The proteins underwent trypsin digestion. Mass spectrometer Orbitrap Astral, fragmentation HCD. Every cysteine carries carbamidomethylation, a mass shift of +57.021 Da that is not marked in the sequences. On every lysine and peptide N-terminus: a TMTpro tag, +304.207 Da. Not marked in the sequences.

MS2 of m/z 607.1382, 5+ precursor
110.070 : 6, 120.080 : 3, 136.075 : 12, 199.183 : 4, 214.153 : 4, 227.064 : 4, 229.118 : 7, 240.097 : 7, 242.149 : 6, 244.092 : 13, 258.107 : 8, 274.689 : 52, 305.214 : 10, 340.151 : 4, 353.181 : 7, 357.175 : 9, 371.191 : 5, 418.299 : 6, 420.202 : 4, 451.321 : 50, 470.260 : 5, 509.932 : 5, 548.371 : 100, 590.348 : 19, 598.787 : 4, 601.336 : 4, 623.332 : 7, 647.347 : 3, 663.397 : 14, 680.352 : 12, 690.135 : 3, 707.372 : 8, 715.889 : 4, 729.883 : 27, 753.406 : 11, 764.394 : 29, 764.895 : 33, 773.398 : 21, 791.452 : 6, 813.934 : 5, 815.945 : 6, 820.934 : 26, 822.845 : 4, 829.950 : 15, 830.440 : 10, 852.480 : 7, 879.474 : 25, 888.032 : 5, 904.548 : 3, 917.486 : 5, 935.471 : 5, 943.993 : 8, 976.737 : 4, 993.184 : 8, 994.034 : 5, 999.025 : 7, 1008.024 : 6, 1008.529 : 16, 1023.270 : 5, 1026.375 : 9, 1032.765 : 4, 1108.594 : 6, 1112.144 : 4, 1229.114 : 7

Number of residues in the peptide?
Its length is 22 residues.

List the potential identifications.
* IGDYVQQHGGVSLVEQLLQDPK, almost certain, 99%

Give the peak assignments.
y1 = 451.321 | y2 = 548.371 | y2²⁺ = 274.689 | y3 = 663.397 | y4 = 791.452 | y5 = 904.548 | b1 = 418.299 | b3 = 590.348 | b4 = 753.406 | b5 = 852.480 | b7 = 1108.594 | b8²⁺ = 623.332 | b10²⁺ = 680.352 | b11²⁺ = 729.883 | b12²⁺ = 773.398 | b13²⁺ = 829.950 | b14²⁺ = 879.474 | b15²⁺ = 943.993 | b16²⁺ = 1008.024 | b12-H2O²⁺ = 764.394 | b12-NH3²⁺ = 764.895 | b13-H2O²⁺ = 820.934 | b15-NH3²⁺ = 935.471 | b16-H2O²⁺ = 999.025 | QL-CO internal = 214.153 | VE internal = 229.118 | EQ-H2O internal = 240.097 | QL internal = 242.149 | QD internal = 244.092 | EQ internal = 258.107 | EQL-H2O internal = 353.181 | VEQ internal = 357.175 | EQL internal = 371.191 | LVEQ internal = 470.260 | imm H = 110.070 | imm Y = 136.075 | intact tag = 305.214

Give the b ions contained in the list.
b1, b3, b4, b5, b7, b8, b10, b11, b12, b13, b14, b15 and b16.

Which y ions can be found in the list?
y1, y2, y3, y4 and y5.

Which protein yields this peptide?
Histidine--tRNA ligase, cytoplasmic (HARS1, P12081), residues 267 to 288.